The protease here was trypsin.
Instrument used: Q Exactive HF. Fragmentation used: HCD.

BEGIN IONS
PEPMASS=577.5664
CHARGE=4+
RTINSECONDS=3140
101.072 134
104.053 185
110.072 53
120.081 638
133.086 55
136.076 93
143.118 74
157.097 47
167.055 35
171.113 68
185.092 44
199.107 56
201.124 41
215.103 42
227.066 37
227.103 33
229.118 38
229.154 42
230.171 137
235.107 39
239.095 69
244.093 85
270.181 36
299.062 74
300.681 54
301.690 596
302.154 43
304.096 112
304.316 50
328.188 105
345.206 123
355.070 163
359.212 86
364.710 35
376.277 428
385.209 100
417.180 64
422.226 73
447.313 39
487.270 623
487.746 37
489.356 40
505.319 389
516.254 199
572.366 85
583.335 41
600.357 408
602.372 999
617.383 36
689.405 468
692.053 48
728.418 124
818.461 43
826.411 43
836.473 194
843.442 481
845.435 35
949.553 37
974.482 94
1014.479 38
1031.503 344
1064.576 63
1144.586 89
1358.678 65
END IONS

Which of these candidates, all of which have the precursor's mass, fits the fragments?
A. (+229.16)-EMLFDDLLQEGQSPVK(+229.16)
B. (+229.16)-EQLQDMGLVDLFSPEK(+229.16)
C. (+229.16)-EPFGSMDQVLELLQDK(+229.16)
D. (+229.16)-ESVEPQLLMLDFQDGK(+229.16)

Final answer: B, (+229.16)-EQLQDMGLVDLFSPEK(+229.16).

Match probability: 0.99
Matched peaks: 101.072 is Q immonium; 104.053 is M immonium; 120.081 is F immonium; 143.118 is GL-28 internal; 157.097 is SP-28 internal; 171.113 is GL internal; 185.092 is SP internal; 199.107 is PE-28 internal; 201.124 is DL-28 internal; 215.103 is VD internal; 227.103 is PE internal; 229.118 is DL internal; 230.171 is tag ion; 235.107 is FS internal; 244.093 is QD internal; 270.181 is GLV internal; 301.690 is y3(2+); 302.154 is MGL internal; 304.096 is DMG internal; 328.188 is LVD internal; 345.206 is y4(2+); 359.212 is b1; 376.277 is y1; 385.209 is GLVD internal; 417.180 is DMGL internal; 487.270 is b2; 505.319 is y2; 572.366 is a3; 583.335 is b3-17; 600.357 is b3; 602.372 is y3; 689.405 is y4; 728.418 is b4; 818.461 is y5-18; 826.411 is b5-17; 836.473 is y5; 843.442 is b5; 845.435 is y13-18(2+); 949.553 is y6; 974.482 is b6; 1014.479 is b7-17; 1031.503 is b7; 1064.576 is y7; 1144.586 is b8; 1358.678 is b10